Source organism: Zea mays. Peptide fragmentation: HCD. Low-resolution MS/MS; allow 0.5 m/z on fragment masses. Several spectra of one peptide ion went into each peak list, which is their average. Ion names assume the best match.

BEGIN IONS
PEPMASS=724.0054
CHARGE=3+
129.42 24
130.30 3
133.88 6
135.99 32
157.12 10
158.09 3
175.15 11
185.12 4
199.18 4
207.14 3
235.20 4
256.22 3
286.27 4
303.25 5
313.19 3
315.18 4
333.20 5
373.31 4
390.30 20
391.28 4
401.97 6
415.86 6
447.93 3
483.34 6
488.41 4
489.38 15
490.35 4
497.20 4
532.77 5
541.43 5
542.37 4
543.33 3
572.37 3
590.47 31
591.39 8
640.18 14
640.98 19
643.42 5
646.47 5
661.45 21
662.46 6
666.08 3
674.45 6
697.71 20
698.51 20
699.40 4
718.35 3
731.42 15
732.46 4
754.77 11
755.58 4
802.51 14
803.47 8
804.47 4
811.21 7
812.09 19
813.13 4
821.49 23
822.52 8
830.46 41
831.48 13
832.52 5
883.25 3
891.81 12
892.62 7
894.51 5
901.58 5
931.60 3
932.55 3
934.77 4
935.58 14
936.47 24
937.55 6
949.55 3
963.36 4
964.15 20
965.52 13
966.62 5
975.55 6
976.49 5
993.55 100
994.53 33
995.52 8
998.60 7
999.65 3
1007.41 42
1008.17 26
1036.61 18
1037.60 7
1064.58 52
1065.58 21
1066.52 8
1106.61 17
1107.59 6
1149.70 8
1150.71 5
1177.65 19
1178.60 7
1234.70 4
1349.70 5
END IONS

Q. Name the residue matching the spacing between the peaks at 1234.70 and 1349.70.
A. It works out to 115.00, which fits aspartate (D) (residue mass 115.03).

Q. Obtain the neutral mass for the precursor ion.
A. By the relation M = (m/z − 1.00728) × 3, M is 2168.994 Da.

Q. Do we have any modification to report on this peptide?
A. Yes, the peptide is modified: carbamidomethylation on C4 and carbamidomethylation on C13.

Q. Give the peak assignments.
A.
135.99 imm(Y)
157.12 y1-18
175.15 y1
256.22 b2
286.27 y2-17
303.25 y2
373.31 y3-17
390.30 y3
391.28 y3 13C
489.38 y4
490.35 y4 13C
572.37 y5-18
590.47 y5
591.39 y5 13C
643.42 y6-18
661.45 y6
662.46 y6 13C
674.45 b5
731.42 b6
732.46 b6 13C
802.51 a7
821.49 y7
822.52 y7 13C
830.46 b7
831.48 b7 13C
936.47 y8
937.55 y8 13C
965.52 a8
993.55 y9 or b8
998.60 b18^2
1064.58 b9
1065.58 b9 13C
1106.61 y10
1107.59 y10 13C
1177.65 y11 or b10
1234.70 b11
1349.70 b12

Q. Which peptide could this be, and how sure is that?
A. VREC(+57.02)EGVYAIGDC(+57.02)ATVSQR (prob. 0.99)

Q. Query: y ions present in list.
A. y1, y2, y3, y4, y5, y6, y7, y8 and y10.

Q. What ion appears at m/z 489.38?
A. The ion y4 accounts for m/z 489.38: the last 4 residues (VSQR), charge 1+.